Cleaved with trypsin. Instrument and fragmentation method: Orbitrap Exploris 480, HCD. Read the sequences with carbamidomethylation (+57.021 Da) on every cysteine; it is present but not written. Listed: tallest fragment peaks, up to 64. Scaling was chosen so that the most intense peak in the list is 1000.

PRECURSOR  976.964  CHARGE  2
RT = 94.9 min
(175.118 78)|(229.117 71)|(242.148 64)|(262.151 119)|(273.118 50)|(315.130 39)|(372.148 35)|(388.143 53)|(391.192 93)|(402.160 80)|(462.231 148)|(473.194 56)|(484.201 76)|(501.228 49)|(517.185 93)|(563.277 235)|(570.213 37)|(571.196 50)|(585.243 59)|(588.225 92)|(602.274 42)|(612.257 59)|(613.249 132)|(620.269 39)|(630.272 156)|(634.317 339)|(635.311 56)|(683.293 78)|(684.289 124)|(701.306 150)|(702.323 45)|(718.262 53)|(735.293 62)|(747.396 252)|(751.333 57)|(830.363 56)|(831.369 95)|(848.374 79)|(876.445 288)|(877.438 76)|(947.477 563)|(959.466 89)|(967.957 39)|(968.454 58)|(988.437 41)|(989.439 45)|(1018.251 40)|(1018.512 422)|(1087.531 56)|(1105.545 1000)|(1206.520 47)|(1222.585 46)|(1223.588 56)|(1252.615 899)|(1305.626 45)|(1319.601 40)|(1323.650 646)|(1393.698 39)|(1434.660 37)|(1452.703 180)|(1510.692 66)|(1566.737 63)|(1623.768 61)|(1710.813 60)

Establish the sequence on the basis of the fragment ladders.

Precursor: m/z 976.964; charge: 2+; neutral mass: 1951.913 Da.

y-ion ladder, read starting at the C-terminus, from H2O plus a proton (19.018):
y1 175.118: +156.100 = R
y2 262.151: +87.033 = S
y3 391.192: +129.041 = E
y4 462.231: +71.039 = A
y5 563.277: +101.046 = T
y6 634.317: +71.040 = A
y7 747.396: +113.079 = L/I
y8 876.445: +129.049 = E
y9 947.477: +71.032 = A
y10 1018.512: +71.035 = A
y11 1105.545: +87.033 = S
y12 1252.615: +147.070 = F
y13 1323.650: +71.035 = A
y14 1452.703: +129.053 = E
y15 1566.737: +114.034 = N
y16 1623.768: +57.031 = G
End of the y ladder to MH+: 329.15 = residues not identified by this step

b ions: N-terminus first, starting mass one proton (1.007):
b2 229.117: +228.110 = a gap (could be D + L/I, or E + V, or M + P, in either order)
b? 501.228: +272.111 = residues not identified by this step
b? 630.272: +129.044 = E
b? 701.306: +71.034 = A
b? 848.374: +147.068 = F
b? 1206.520: +358.146 = residues not identified by this step
b? 1319.601: +113.081 = L/I

Across the two ladders, b 229.117 to the complement of y 1623.768: 101.04 = T

These singly charged ions give only part of the sequence: (228.110 Da)TGNEAFSAAELATAESR. Each L may be isoleucine.

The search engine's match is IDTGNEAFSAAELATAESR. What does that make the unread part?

The gap of 228.110 is ID, calculated 228.111.
Whole peptide: calculated 1951.912 Da, measured 1951.913.

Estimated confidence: firm, 99%
Peaks accounted for:
| m/z | ion |
|---|---|
| 175.118 | y1 |
| 229.117 | b2 |
| 262.151 | y2 |
| 273.118 | int(TGN) |
| 315.130 | int(NEA) |
| 372.148 | int(GNEA) |
| 388.143 | int(DTGN) |
| 391.192 | y3 |
| 402.160 | int(TGNE) |
| 462.231 | y4 |
| 484.201 | b5-NH3 |
| 501.228 | b5 |
| 563.277 | y5 |
| 602.274 | a6 |
| 612.257 | b6-H2O |
| 613.249 | b6-NH3 |
| 630.272 | b6 |
| 634.317 | y6 |
| 683.293 | b7-H2O |
| 684.289 | b7-NH3 |
| 701.306 | b7 |
| 747.396 | y7 |
| 830.363 | b8-H2O |
| 848.374 | b8 |
| 876.445 | y8 |
| 947.477 | y9 |
| 967.957 | precursor-H2O(2+) |
| 968.454 | precursor-NH3(2+) |
| 988.437 | b10-H2O |
| 989.439 | b10-H2O M+1 |
| 1018.512 | y10 |
| 1087.531 | y11-H2O |
| 1105.545 | y11 |
| 1206.520 | b12 |
| 1252.615 | y12 |
| 1305.626 | y13-H2O |
| 1319.601 | b13 |
| 1323.650 | y13 |
| 1452.703 | y14 |
| 1566.737 | y15 |
| 1623.768 | y16 |